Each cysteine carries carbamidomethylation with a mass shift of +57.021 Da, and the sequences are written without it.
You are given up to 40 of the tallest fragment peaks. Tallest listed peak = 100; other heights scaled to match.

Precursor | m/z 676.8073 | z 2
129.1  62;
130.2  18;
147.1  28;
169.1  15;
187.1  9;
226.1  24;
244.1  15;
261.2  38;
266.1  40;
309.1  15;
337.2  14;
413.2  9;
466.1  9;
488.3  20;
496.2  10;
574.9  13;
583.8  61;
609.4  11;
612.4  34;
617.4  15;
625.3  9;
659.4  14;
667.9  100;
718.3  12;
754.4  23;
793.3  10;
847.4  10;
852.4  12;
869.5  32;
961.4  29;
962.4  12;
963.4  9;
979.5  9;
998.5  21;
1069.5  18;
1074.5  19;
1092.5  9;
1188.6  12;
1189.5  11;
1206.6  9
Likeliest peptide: EGPAEDHENLNK - 99%
Modified residues: none | Molecular formula: C55H85N17O23 | Precursor error: -0.3 ppm | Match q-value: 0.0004 | Neutral mass: 1351.600 Da | Order taken from the database: none
Ions assigned:
m/z 129.1: y1-H2O
m/z 147.1: y1
m/z 169.1: b2-H2O
m/z 187.1: b2
m/z 244.1: y2-NH3
m/z 261.2: y2
m/z 266.1: b3-H2O
m/z 337.2: b4-H2O
m/z 466.1: b5-H2O
m/z 488.3: y4
m/z 574.9: y10-H2O++
m/z 583.8: y10++
m/z 612.4: y11++
m/z 617.4: y5
m/z 667.9: p-H2O++
m/z 718.3: b7-H2O
m/z 754.4: y6
m/z 847.4: b8-H2O
m/z 852.4: y7-NH3
m/z 869.5: y7
m/z 961.4: b9-H2O
m/z 979.5: b9
m/z 998.5: y8
m/z 1069.5: y9
m/z 1074.5: b10-H2O
m/z 1092.5: b10
m/z 1188.6: b11-H2O
m/z 1206.6: b11 or y11-NH3

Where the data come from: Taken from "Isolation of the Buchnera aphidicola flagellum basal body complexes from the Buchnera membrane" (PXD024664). Material from Buchnera aphidicola str. APS (Acyrthosiphon pisum) was analysed. Buchnera cells isolated from pea aphids, lysed (lysozyme, EDTA, Triton, DNase), pH 10, 5000g spins, 30,000g pellet in TET buffer; SDS-PAGE bands excised; C18 nanoLC-MS/MS on Orbitrap Fusion, HCD; SEQUEST/Proteome Discoverer. Conditions of this sample: strain: APS (symbiont of Acyrthosiphon pisum); material: Buchnera cells isolated from pea aphids; host: Acyrthosiphon pisum line LSR1, 4th instar. Enzymatic digestion was performed using trypsin. The measurements were made on Orbitrap Fusion. The fragment scans are low resolution (about ±0.5 m/z).